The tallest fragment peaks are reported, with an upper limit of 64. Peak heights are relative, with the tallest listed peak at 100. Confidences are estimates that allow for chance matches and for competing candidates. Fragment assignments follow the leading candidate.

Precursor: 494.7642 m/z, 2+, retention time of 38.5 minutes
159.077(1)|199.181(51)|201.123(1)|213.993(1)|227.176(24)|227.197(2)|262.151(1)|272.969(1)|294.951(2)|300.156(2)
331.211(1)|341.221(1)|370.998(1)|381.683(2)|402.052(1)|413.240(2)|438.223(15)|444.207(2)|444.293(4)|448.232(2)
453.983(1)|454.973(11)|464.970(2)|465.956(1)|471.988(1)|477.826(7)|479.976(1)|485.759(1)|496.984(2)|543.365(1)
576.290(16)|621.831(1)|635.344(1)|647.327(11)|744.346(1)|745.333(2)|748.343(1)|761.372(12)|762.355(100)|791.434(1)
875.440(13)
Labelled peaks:
mz,ion
262.151,y2+
448.232,y3+
576.290,y5+
647.327,y6+
762.355,y7+
381.683,y7++
875.440,y8+
438.223,y8++
227.176,b2+
413.240,b4+
744.346,y7-H2O+
745.333,y7-NH3+
199.181,a2+
485.759,p-H2O++
300.156,internal-LN[+0.9840]A
Top candidate: ILN[+0.9840]AGAWSR (confident)
Modifications: deamidation on N3
Formula: C44H69N13O13
Calculated mass: 987.5138 Da
Error: +0.1 ppm
Bond coverage: 6 of 8
Protein match: Cullin-5 (CUL5, Q93034)
Species: Homo sapiens
Observed mass: 987.514 Da
Residues whose order the peaks leave open: G5-A6, S8-R9

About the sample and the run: Material from Homo sapiens was analysed. Digestion of the proteins employed trypsin. Acquired with HCD fragmentation.